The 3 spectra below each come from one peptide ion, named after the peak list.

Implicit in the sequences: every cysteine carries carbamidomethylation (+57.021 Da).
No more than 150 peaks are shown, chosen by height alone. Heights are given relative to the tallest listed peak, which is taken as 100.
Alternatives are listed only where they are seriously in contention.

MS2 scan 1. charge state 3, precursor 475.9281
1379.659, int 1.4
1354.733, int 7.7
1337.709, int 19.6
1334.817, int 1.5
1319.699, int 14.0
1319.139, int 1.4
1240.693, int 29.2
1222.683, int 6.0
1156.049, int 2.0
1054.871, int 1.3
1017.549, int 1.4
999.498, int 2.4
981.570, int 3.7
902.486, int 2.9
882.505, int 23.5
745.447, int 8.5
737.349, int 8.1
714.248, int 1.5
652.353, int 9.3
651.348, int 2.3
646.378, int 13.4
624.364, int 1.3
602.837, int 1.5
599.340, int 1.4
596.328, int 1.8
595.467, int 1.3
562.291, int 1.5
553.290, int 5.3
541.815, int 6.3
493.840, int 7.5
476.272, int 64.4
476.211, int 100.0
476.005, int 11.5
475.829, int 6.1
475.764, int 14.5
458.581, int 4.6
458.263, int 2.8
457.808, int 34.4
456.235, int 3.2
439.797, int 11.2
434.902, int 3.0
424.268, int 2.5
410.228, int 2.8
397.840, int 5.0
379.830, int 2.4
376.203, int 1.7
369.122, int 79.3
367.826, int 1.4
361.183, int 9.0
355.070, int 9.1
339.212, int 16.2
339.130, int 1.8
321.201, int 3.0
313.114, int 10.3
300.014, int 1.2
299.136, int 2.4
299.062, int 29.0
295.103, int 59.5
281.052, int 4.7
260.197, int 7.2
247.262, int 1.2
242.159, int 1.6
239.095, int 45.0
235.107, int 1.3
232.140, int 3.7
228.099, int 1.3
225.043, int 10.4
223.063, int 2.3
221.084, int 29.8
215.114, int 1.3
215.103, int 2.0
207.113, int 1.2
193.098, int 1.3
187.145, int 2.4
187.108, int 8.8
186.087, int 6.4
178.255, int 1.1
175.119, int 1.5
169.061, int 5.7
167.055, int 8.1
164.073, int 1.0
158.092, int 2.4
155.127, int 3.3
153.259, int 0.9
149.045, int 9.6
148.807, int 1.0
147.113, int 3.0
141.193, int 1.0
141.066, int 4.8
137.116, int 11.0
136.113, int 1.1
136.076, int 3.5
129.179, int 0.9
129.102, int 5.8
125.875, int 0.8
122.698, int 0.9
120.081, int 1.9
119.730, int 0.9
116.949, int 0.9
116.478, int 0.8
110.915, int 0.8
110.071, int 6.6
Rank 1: ANGTTVHVGIHPSK(+8)
Assignment confidence: almost certain, 99%
Intensity explained: 20%
Interpreted peaks:
1240.69  y12
882.51  y8
1337.71  y13-NH3
339.21  y3
646.38  y6
137.12  y1-H2O
745.45  y7
1354.73  y13
110.07  imm. H
186.09  b2
541.82  y10++
1222.68  y12-H2O
169.06  b2-NH3
981.57  y9
155.13  y1
321.20  y3-H2O
458.26  y4-H2O
158.09  a2
242.16  y2
215.11  a3

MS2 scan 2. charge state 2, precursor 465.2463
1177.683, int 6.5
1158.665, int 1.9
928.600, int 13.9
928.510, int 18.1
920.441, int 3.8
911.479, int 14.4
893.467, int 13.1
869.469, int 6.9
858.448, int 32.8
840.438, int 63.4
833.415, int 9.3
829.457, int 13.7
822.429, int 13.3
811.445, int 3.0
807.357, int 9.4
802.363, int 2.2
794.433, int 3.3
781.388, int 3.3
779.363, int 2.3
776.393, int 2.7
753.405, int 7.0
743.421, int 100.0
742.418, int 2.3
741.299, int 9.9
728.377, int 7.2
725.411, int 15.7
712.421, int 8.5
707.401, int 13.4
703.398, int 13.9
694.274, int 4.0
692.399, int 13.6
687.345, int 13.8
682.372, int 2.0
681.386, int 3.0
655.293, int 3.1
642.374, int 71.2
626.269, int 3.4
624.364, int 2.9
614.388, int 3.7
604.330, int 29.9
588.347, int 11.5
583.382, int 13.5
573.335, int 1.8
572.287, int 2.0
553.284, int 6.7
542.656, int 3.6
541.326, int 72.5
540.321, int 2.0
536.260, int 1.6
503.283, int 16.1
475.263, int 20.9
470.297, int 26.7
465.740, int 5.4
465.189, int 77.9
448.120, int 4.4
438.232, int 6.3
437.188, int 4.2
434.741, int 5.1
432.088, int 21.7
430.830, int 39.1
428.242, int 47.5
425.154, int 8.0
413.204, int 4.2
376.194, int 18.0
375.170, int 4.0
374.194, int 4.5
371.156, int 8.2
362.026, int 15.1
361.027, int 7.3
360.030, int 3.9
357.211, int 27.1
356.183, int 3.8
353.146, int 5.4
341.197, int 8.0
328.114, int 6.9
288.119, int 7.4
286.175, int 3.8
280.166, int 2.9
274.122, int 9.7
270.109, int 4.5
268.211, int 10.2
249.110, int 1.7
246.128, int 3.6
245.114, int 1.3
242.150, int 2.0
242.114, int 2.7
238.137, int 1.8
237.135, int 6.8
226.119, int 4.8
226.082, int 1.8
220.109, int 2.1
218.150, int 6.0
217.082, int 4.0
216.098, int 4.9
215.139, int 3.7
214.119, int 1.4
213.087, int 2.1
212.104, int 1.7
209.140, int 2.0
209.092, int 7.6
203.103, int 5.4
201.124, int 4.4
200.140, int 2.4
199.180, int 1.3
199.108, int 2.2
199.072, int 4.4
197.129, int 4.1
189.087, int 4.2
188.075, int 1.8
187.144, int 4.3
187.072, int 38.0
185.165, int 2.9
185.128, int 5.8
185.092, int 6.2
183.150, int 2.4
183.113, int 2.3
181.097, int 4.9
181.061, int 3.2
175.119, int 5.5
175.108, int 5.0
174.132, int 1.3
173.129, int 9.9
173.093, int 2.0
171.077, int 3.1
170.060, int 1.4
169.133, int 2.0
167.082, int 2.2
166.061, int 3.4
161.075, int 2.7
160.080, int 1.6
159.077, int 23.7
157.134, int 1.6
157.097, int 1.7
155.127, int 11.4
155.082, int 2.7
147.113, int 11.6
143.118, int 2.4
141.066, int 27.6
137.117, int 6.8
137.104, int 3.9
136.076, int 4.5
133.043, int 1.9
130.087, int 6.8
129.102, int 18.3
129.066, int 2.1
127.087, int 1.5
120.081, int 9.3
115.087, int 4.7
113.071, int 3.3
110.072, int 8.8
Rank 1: ADTTICLK(+8)
Assignment confidence: almost certain, 99%
Intensity explained: 36%
Species: Homo sapiens
Interpreted peaks:
743.42  y6
541.33  y4
642.37  y5
840.44  y7-H2O
428.24  y3
187.07  b2
858.45  y7
159.08  a2
725.41  y6-H2O
155.13  y1
268.21  y2
371.16  b4-H2O
288.12  b3
137.12  y1-H2O
270.11  b3-H2O
375.17  TIC internal
624.36  y5-H2O
133.04  imm. C(cam)
188.08  b2 M+1
160.08  a2 M+1

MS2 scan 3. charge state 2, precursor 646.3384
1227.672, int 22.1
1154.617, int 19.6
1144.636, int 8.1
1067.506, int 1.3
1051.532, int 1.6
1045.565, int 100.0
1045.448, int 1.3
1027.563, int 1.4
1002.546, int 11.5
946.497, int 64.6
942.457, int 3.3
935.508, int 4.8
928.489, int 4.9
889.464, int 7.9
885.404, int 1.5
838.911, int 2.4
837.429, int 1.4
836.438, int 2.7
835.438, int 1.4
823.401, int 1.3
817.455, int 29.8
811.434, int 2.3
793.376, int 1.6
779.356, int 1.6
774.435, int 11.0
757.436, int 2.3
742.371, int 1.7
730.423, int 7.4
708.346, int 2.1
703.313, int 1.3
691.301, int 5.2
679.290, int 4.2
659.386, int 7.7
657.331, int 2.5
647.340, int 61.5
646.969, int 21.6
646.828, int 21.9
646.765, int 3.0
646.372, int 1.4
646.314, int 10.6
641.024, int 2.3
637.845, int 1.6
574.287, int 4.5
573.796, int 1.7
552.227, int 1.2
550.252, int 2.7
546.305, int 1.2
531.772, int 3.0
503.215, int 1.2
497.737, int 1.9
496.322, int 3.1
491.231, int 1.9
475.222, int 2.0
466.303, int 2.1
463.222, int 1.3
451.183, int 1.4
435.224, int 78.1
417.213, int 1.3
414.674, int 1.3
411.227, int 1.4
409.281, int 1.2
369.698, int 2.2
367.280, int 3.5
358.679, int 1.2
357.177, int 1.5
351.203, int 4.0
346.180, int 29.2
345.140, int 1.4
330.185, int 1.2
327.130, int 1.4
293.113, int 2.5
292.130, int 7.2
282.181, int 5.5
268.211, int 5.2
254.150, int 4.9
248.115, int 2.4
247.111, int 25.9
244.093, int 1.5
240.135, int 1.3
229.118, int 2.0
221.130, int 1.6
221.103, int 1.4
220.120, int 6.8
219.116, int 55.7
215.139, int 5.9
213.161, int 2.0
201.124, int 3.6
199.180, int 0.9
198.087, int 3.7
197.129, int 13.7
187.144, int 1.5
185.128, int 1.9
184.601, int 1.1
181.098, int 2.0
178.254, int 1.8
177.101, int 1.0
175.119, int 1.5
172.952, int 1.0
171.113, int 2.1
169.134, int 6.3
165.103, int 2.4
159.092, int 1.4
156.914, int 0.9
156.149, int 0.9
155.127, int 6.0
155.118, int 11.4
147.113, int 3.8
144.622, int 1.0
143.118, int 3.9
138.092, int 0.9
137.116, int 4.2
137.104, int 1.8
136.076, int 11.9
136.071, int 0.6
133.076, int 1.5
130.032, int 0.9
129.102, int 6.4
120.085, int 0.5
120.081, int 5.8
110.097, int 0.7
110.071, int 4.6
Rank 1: M(ox)VVESAYEVIK(+8)
Assignment confidence: almost certain, 99%
Intensity explained: 46%
Species: Homo sapiens
Interpreted peaks:
1045.57  y9
946.50  y8
219.12  a2
817.46  y7
346.18  b3
247.11  b2
136.08  imm. Y
1144.64  y10
659.39  y5
730.42  y6
220.12  a2 M+1
155.13  y1
282.18  b3-CH4SO
268.21  y2
928.49  y8-H2O
137.12  y1-H2O
201.12  VE-CO internal
367.28  y3
496.32  y4
293.11  YE internal
248.12  b2 M+1
475.22  b4
213.16  VI internal
229.12  VE internal
1027.56  y9-H2O
451.18  ESAY internal
411.23  b4-CH4SO
463.22  AYEV internal

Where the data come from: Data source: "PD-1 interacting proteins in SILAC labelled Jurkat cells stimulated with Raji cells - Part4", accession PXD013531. Organism(s): Homo sapiens. Jurkat-PD-1-OST cells mixed with SILAC heavy (Lys8/Arg10) Raji cells plus SEE, lysed in n-dodecyl-β-maltoside, Strep-Tactin affinity purification, trypsin digestion; Orbitrap Fusion Lumos HCD data-dependent acquisition. The protein sample was treated with trypsin for digestion. MS/MS acquired on Orbitrap Fusion Lumos. Charge deconvolution was applied to those fragments whose charge was readable.